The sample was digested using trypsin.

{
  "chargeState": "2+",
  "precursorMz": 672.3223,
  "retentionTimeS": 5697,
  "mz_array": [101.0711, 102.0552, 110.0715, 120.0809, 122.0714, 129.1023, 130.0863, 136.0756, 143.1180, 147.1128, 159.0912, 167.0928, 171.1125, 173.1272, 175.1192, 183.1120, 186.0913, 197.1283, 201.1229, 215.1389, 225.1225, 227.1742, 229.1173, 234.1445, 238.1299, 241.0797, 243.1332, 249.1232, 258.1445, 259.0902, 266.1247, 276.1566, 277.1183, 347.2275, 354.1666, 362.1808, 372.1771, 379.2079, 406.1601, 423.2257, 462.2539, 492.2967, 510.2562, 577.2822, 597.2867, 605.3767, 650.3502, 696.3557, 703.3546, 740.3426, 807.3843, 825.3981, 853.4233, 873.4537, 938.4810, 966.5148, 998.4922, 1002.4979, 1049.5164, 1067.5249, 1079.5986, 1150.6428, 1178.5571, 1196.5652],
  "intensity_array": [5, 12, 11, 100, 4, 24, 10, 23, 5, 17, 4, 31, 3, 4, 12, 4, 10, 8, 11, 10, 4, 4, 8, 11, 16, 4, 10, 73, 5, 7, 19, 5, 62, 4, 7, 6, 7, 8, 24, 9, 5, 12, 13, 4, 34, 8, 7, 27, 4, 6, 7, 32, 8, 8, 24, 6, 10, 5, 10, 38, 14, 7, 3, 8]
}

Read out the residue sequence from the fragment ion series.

Precursor m/z 672.3223, charge 2+, neutral mass 1342.630 Da.

Start at 19.018 (water plus a proton) and follow the y series from the C-terminus:
y1 147.1128: +128.0950 = K
y2 276.1566: +129.0438 = E
y3 423.2257: +147.0691 = F
y4 510.2562: +87.0305 = S
y5 597.2867: +87.0305 = S
y6 696.3557: +99.0690 = V
y7 825.3981: +129.0424 = E
y8 938.4810: +113.0829 = L/I
y9 1067.5249: +129.0439 = E
y10 1196.5652: +129.0403 = E
Gap from the last y ion to MH+: 147.07 = F

Start at 1.007 (a proton) and follow the b series from the N-terminus:
b2 277.1183: +276.1110 = a gap (could be E + F, in either order)
b3 406.1601: +129.0418 = E

With a calculated mass of 1342.629 Da, FEELEVSSFEK is the matched peptide. Telling L from I takes more than these masses.

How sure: 99%
Peak labels: 102.0552 [Imm-E]; 120.0809 [Imm-F]; 129.1023 [y1-H2O]; 130.0863 [y1-NH3]; 147.1128 [y1]; 201.1229 [int(EV-CO)]; 215.1389 [int(EL-CO)]; 225.1225 [int(EL-H2O)]; 229.1173 [int(EV)]; 241.0797 [int(EE-H2O)]; 243.1332 [int(EL)]; 249.1232 [a2]; 258.1445 [y2-H2O]; 259.0902 [int(EE)]; 276.1566 [y2]; 277.1183 [b2]; 354.1666 [int(EEL-H2O)]; 372.1771 [int(EEL)]; 406.1601 [b3]; 423.2257 [y3]; 510.2562 [y4]; 597.2867 [y5]; 696.3557 [y6]; 807.3843 [y7-H2O]; 825.3981 [y7]; 938.4810 [y8]; 1049.5164 [y9-H2O]; 1067.5249 [y9]; 1178.5571 [y10-H2O]; 1196.5652 [y10]